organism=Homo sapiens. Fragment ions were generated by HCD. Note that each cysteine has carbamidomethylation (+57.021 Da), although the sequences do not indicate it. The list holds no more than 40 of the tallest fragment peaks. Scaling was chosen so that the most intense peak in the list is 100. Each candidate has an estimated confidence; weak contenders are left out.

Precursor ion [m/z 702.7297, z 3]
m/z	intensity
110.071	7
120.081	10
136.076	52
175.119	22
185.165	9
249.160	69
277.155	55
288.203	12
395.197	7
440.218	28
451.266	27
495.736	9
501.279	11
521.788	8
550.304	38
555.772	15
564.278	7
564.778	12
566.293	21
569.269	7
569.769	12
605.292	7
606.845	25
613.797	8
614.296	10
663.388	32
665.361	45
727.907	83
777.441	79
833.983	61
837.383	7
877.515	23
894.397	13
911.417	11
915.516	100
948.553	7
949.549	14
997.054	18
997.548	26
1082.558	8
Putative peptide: IYYLVELLGANLSRPTQR (secure)
Calculated mass: 2105.1633 Da | Mass error: +1.9 ppm | Cleavages seen: 11 of 17 | Observed mass: 2105.167 Da | Order not fixed by the main ion series: A10-R14, P15-Q17
Fragment ions: 175.119 = y1 +R, 501.279 = y4 +PTQ, 521.788 = y9++, 550.304 = y10++ +G, 606.845 = y11++ +L, 663.388 = y12++ +L, 727.907 = y13++ +E, 777.441 = y14++ +V, 833.983 = y15++ +L, 915.516 = y16++ +Y, 997.054 = y17++ +Y, 277.155 = b2 +IY, 440.218 = b3 +Y, 249.160 = a2, 136.076 = imm(Y), 997.548 = y17++ isotope